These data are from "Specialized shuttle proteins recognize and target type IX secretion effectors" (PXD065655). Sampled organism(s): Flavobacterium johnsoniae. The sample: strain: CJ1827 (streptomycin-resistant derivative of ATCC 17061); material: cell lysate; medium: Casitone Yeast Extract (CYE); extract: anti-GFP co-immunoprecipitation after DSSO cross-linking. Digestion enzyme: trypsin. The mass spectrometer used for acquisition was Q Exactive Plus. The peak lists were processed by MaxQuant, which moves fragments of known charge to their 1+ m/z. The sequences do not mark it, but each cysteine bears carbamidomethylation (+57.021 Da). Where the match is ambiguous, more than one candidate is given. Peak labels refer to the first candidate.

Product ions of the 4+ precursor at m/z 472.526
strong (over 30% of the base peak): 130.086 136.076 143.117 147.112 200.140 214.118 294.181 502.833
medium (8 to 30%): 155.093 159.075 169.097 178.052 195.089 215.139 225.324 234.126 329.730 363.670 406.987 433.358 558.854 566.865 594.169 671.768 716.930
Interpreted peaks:
147.112: y1 +K
294.181: y2 +F
502.833: y8^2
566.865: y9^2 +Q
214.118: b2 +VN
130.086: y1-NH3
Ranked matches:
* VNLENNAQITRKVIFK (confidence 0.90)
Mods: none
Chemical formula: C84H143N25O24
Calculated monoisotopic mass: 1886.0738 Da
Cleavages seen: 5 of 15
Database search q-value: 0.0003
Protein: RemA (remA, A5FLS4)
Location: 1421-1436